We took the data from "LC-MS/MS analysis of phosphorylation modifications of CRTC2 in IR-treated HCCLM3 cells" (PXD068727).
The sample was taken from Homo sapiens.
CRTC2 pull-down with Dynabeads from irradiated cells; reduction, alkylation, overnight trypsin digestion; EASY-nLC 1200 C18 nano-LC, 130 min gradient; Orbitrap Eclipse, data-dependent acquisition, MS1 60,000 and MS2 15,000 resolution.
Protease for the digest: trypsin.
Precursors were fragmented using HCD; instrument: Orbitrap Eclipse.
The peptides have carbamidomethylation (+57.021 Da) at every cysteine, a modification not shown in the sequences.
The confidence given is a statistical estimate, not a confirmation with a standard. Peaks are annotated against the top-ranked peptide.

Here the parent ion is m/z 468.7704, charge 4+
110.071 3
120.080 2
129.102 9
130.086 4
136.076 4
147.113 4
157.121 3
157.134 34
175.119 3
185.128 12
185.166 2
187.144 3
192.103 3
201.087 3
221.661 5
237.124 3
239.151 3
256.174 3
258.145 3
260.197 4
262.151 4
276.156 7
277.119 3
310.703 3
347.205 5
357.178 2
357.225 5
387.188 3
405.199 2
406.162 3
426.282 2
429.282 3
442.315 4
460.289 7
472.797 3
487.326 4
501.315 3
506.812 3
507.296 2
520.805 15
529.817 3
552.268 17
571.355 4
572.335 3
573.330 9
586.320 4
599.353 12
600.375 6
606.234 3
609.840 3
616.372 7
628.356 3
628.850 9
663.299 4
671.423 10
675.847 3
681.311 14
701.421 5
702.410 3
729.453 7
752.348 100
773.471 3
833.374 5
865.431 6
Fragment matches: y1 +K = 147.11; y2 +I = 260.20; y4 +VQ = 487.33; y5 +E = 616.37; y6 +L = 729.45; y7^2 +K = 429.28; y8^2 +S = 472.80; y9^2 +N = 529.82; y10^2 +S = 573.33; b2 +VR = 256.17; b3 +T = 357.23; b5 +LE = 599.35; b11^2 = 628.85; y1-18 = 129.10; y1-17 = 130.09; y9-18^2 = 520.81; y11-18^2 = 628.36; b2-17 = 239.15; b2-17^2 = 120.08; a5 = 571.36; EVQ internal = 357.18
Putative IDs:
1. VRTLEQSNSKLEVQIK, 99%
Elemental formula: C80H142N24O27
Precursor mass error: +2.6 ppm
Cleavages seen: 12 of 15
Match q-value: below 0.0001
Protein: Keratin, type I cytoskeletal 20 (KRT20, P35900)
Protein positions: 88-103
Neutral mass: 1871.052 Da
Order not fixed by the main ion series: V1-R2, L4-E5, V13-Q14